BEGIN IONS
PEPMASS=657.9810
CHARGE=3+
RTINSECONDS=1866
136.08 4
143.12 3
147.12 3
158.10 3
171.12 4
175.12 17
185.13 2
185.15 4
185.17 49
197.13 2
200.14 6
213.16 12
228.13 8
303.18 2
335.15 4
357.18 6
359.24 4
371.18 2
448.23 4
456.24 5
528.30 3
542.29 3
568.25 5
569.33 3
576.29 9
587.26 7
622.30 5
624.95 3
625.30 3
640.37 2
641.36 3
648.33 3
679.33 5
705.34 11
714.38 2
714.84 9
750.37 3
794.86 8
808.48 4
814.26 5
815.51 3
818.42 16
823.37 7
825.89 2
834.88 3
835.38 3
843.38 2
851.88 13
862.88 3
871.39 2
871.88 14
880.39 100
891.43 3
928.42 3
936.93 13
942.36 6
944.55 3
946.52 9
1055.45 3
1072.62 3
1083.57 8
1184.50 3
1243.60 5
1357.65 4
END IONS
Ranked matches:
* VLGGGC[Carbamidomethyl]ANC[Carbamidomethyl]HKLEQLC[Carbamidomethyl]R | 99%
Elemental formula: C79H134N28O25S3 | Error: -1.3 ppm | Bond coverage: 15 of 16
Annotated peaks: 335.15 is y2, 448.23 is y3, 576.29 is y4, 705.34 is y5, 818.42 is y6, 946.52 is y7, 1083.57 is y8, 542.29 is y8^2+, 1243.60 is y9, 622.30 is y9^2+, 1357.65 is y10, 679.33 is y10^2+, 714.84 is y11^2+, 794.86 is y12^2+, 823.37 is y13^2+, 851.88 is y14^2+, 568.25 is y14^3+, 880.39 is y15^2+, 587.26 is y15^3+, 936.93 is y16^2+, 213.16 is b2, 843.38 is y14-NH3^2+, 871.39 is y15-H2O^2+, 871.88 is y15-NH3^2+, 928.42 is y16-NH3^2+, 625.30 is b12-H2O^2+, 228.13 is internal-LGG

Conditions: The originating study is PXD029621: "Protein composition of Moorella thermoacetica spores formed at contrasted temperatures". Species: Moorella thermoacetica ATCC 39073. Proteolytic enzyme: trypsin. Recorded with HCD fragmentation (instrument: Exactive Plus).